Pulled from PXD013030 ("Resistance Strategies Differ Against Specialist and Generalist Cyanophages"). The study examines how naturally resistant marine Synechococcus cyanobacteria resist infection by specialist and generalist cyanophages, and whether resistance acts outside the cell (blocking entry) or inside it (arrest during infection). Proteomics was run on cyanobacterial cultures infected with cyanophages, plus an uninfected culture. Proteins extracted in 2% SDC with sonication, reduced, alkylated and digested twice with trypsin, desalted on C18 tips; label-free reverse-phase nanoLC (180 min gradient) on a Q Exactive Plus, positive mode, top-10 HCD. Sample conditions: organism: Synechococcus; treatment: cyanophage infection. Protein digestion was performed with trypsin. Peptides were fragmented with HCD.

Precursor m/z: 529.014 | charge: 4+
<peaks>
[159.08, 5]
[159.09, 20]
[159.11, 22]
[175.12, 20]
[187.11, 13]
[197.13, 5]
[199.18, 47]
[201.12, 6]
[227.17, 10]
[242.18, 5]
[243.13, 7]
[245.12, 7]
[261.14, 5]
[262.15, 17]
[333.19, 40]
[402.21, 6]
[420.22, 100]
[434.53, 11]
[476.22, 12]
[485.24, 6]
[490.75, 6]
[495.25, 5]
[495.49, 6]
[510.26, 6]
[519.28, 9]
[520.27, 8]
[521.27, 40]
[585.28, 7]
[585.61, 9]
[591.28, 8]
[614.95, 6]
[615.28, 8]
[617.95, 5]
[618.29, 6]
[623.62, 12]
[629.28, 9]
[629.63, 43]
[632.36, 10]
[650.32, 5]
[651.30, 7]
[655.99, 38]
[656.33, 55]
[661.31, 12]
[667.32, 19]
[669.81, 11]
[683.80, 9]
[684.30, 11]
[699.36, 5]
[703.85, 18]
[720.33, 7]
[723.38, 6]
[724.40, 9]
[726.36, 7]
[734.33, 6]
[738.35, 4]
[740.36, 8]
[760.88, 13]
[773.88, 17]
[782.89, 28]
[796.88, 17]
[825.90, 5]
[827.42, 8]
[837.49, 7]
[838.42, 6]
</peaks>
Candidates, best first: no confident match